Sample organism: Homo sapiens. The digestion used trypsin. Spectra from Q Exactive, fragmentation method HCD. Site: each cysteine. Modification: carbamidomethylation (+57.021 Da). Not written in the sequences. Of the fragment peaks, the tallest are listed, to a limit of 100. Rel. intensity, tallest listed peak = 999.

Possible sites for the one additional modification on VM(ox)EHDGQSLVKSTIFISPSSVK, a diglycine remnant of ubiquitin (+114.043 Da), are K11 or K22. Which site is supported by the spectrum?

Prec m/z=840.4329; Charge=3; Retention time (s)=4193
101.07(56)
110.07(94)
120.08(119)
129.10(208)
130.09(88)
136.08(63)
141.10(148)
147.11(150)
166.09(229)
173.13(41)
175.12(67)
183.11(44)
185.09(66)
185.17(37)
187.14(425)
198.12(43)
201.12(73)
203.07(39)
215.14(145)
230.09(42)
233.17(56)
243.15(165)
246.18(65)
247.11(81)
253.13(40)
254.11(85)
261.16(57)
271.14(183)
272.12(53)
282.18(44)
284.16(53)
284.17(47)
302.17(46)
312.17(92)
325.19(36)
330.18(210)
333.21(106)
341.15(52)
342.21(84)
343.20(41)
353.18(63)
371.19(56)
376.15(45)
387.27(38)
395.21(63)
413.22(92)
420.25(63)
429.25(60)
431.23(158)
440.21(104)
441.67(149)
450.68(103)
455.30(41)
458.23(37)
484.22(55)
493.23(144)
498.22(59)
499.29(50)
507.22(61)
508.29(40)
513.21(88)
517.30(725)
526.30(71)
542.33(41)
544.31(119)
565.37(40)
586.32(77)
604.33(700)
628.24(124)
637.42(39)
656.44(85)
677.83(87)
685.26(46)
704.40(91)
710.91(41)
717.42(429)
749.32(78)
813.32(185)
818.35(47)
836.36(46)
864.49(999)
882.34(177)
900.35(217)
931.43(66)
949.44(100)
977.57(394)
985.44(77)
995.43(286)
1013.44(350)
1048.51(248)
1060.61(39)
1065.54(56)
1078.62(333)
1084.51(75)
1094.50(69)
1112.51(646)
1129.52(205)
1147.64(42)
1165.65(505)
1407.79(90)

The site is K11, that is, VM(ox)EHDGQSLVK(gg)STIFISPSSVK. K11, not K22, is consistent with y5 at 517.30, y6 at 604.33 and y8 at 864.49.

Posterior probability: 99%
Annotated peaks:
immonium Q	101.07
immonium H	110.07
immonium F	120.08
y1-18	129.10
y1-17	130.09
y1	147.11
internal SL-28	173.13
b2-64	183.11
internal SP	185.09
internal TI-28	187.14
internal SL	201.12
internal TI	215.14
internal IF-28	233.17
y2	246.18
b2	247.11
internal SPS-18	254.11
internal IF	261.16
internal SPS	272.12
internal STI-18	284.16
internal STI	302.17
internal K(gg)S-18	312.17
internal K(gg)S	330.18
y3	333.21
internal VK(gg)	342.21
internal PSSV	371.19
b3	376.15
internal K(gg)ST-18	413.22
y4	420.25
internal VK(gg)S	429.25
internal K(gg)ST	431.23
b8-18^2	441.67
b8^2	450.68
internal LVK(gg)	455.30
b9-18^2	498.22
y5-18	499.29
b9^2	507.22
b4	513.21
y5	517.30
internal SLVK(gg)	542.33
internal K(gg)STI	544.31
y6-18	586.32
y6	604.33
b5	628.24
b11^2	677.83
b6	685.26
y12^2	704.40
y7	717.42
b7-64	749.32
b7	813.32
b8-64	836.36
y8	864.49
b8-18	882.34
b8	900.35
b9-64	949.44
y9	977.57
a9	985.44
b9-18	995.43
b9	1013.44
b10-64	1048.51
y10-18	1060.61
y10	1078.62
a10	1084.51
b10-18	1094.50
b10	1112.51
y11-18	1147.64
y11	1165.65
y12	1407.79